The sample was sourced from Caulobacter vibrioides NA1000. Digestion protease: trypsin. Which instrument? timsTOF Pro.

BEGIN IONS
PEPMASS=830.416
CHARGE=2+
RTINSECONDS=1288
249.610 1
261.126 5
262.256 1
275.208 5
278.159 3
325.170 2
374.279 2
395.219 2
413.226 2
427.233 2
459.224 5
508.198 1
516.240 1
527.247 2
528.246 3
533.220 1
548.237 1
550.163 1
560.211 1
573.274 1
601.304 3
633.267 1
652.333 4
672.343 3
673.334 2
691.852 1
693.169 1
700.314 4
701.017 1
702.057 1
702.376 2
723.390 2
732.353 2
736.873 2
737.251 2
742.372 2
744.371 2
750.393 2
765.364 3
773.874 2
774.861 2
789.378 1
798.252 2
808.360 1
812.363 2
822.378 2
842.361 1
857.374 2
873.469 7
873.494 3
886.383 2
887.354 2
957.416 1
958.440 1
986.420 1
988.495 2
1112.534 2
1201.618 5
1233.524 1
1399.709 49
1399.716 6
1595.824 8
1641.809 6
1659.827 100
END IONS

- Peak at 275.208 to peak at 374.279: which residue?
  The step is 99.071; valine (V) has residue mass 99.068 and matches it.

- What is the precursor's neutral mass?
  It comes to 1658.817 Da, via (m/z − 1.00728) × 2.

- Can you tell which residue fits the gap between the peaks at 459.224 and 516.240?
  With a residue mass of 57.021, glycine (G) matches the gap of 57.016.

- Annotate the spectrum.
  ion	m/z
y2 +KK	275.208
y3 +V	374.279
y8	873.469
y9 +D	988.495
y12 +GGV	1201.618
y12^2	601.304
y14 +PT	1399.709
y15^2 +M(+15.99)	773.874
b2 +IM(+15.99)	261.126
b4 +PT	459.224
b5 +G	516.240
b6 +G	573.274
b7 +V	672.343
y14-NH3^2	691.852
y15-NH3^2	765.364
precursor	1659.827
internal PTGGVD	527.247

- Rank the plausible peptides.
  IM(+15.99)PTGGVDPDEASVKK
Certainty: 99%
Also possible: nothing close